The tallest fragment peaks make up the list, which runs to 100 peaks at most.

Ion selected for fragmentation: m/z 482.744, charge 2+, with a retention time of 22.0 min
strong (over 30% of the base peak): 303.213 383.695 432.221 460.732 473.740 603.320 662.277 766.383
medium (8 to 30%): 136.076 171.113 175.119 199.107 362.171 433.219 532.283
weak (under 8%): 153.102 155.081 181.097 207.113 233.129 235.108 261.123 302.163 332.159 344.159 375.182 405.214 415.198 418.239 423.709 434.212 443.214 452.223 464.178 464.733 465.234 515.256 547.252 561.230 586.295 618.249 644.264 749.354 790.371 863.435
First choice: TPYANDKR
Est. probability: 99%
Modifications: none | Share of listed intensity explained: 91% | Bond coverage: 7 of 7 | From protein: Advillin (AVIL, O75366) | Position in protein: 599-606 | Protein's organism: Homo sapiens | Precursor neutral mass: 963.473 Da | Order not fixed by the main ion series: none
Peak annotations: 432.221: y7++ | 303.213: y2+ | 766.383: y6+ | 662.277: b6+ | 383.695: y6++ | 603.320: y5+ | 473.740: precursor-H2O++ | 171.113: a2+ | 199.107: b2+ | 532.283: y4+ | 136.076: Y immonium | 175.119: y1+ | 362.171: b3+ | 561.230: int(PYAND) | 863.435: y7+ | 233.129: int(PY-CO) | 644.264: b6-H2O+ | 790.371: b7+ | 261.123: int(PY) | 344.159: b3-H2O+ | 464.178: int(YAND) | 423.709: y7-NH3++ | 418.239: y3+ | 207.113: int(YA-CO) | 235.108: int(YA) | 749.354: y6-NH3+ | 302.163: y5++ | 332.159: int(PYA) | 547.252: b5+ | 586.295: y5-NH3+ | 375.182: y6-NH3++ | 515.256: y4-NH3+ | 181.097: b2-H2O+ | 415.198: b4-H2O+

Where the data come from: The material is from Homo sapiens. Protease used: trypsin. The experiment used HCD for fragmentation.